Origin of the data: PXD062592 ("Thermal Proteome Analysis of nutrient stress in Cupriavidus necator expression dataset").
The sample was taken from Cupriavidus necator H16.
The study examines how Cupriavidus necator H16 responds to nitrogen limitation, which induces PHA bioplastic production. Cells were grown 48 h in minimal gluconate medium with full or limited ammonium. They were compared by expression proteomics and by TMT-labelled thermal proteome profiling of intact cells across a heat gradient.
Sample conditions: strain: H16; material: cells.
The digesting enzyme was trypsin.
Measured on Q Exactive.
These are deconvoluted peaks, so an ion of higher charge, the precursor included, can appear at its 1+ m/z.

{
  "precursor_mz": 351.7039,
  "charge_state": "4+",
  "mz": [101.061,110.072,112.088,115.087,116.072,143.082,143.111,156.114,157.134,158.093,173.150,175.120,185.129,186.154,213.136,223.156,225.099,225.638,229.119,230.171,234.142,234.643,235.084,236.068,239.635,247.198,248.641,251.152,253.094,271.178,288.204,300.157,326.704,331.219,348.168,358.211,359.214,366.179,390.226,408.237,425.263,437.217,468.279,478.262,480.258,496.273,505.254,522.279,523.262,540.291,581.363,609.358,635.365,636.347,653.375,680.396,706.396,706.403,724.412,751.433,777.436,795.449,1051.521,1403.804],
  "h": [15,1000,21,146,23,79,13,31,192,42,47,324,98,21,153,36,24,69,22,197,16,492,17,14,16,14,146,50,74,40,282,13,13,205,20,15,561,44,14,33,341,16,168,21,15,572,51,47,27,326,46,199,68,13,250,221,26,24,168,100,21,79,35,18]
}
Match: [TMT6plex]-EHLAALDHLR
Match probability: 99%
Modified residues: a TMT 6/10/11-plex tag on the N-terminus | Molecular formula: C59[13C]4H103N18[15N]O17 | Calculated mass: 1402.7884 Da | Error: -1.3 ppm | Intensity explained: 87% | Cleavages seen: 9 of 9 | Source protein: Protein translocase subunit SecA (secA, Q0K6N3) | Protein positions: 787-796 | Species: Cupriavidus necator | Order not fixed by the main ion series: none
Matched peaks:
175.120 → y1
288.204 → y2
425.263 → y3
213.136 → y3++
540.291 → y4
653.375 → y5
724.412 → y6
795.449 → y7
359.214 → b1
496.273 → b2
248.641 → b2++
609.358 → b3
680.396 → b4
751.433 → b5
158.093 → y1-NH3
271.178 → y2-NH3
408.237 → y3-NH3
522.279 → y4-H2O
523.262 → y4-NH3
635.365 → y5-H2O
636.347 → y5-NH3
706.396 → y6-H2O
777.436 → y7-H2O
478.262 → b2-H2O
239.635 → b2-H2O++
331.219 → a1
468.279 → a2
581.363 → a3
1403.804 → p
115.087 → int(AA-CO)
143.082 → int(AA)
157.134 → int(LA-CO)
185.129 → int(LA)
223.156 → int(HL-CO)
225.099 → int(DH-CO)
229.119 → int(LD)
251.152 → int(HL)
253.094 → int(DH)
300.157 → int(ALD)
366.179 → int(LDH)
437.217 → int(ALDH)
110.072 → imm(H)
112.088 → imm(R-NH3)
230.171 → cleaved tag